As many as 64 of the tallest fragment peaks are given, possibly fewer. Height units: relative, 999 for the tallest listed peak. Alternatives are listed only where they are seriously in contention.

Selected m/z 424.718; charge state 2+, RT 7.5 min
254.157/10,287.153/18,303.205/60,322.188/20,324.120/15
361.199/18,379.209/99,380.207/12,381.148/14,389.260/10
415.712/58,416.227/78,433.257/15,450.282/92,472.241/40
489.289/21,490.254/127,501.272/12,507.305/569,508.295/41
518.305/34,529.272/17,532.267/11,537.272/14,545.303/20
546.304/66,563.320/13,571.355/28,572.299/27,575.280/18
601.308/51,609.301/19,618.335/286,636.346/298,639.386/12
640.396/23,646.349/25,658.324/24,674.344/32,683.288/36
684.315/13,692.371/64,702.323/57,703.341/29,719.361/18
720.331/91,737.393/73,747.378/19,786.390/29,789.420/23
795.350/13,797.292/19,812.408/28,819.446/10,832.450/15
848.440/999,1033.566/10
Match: (-17.03)-QTEGFRK, probability 99%
Molecular formula: C37H57N11O12
Calculated mass: 847.4188 Da
Matched intensity: 39%
Bond coverage: 5 of 6
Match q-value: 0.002
Source protein: ArfGAP with dual PH domains 1 (Adap1, E9PY16)
Protein positions: 266-272
Precursor neutral mass: 847.421 Da
Order not fixed by the main ion series: F5-R6
Peak assignments:
| m/z | ion |
|---|---|
| 254.157 | y4++ |
| 324.120 | b3-H2O |
| 361.199 | internal GFR |
| 415.712 | parent-H2O++ |
| 433.257 | y3-NH3 |
| 450.282 | y3 |
| 507.305 | y4 |
| 618.335 | y5-H2O |
| 636.346 | y5 |
| 684.315 | b6-H2O |
| 702.323 | b6 |
| 737.393 | y6 |

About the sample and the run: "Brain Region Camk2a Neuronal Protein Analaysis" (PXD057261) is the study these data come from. The sample was prepared from Mus musculus. Recorded for this sample: extract: BONCAT-labelled protein enrichment (DBCO beads). Digestion of the proteins employed trypsin. For these measurements the instrument was timsTOF Pro.